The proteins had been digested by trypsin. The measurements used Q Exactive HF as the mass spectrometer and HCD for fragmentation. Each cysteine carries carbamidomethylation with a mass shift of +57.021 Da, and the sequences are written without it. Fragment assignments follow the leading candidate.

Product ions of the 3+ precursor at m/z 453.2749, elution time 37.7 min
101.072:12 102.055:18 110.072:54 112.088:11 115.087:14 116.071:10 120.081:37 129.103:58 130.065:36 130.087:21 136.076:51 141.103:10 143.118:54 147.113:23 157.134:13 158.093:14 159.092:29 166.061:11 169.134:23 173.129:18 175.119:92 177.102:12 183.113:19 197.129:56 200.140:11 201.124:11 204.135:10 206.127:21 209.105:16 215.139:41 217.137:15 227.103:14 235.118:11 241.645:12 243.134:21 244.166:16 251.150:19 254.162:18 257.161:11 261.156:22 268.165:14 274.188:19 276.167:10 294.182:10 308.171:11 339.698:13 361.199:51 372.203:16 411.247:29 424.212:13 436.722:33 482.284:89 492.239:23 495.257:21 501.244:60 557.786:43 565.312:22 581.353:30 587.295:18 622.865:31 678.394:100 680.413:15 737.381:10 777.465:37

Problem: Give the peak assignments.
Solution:
- 175.119: y1 +R
- 274.188: y2 +V
- 411.247: y3 +H
- 206.127: y3++
- 482.284: y4 +A
- 241.645: y4++
- 581.353: y5 +V
- 622.865: y11++
- 678.394: b6
- 339.698: b6++
- 777.465: b7 +V
- 158.093: y1-NH3
- 257.161: y2-NH3
- 308.171: int. VAH
- 565.312: int. PRPVD
- 110.072: imm. H
- 112.088: imm. R-NH3

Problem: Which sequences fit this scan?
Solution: {"LPRPVDVVAHVR": 0.99}

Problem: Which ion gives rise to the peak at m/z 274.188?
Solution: The peak at m/z 274.188 belongs to y2, i.e. the last 2 residues (VR), charge 1+.

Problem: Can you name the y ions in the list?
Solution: y1, y2, y3, y4, y5 and y11.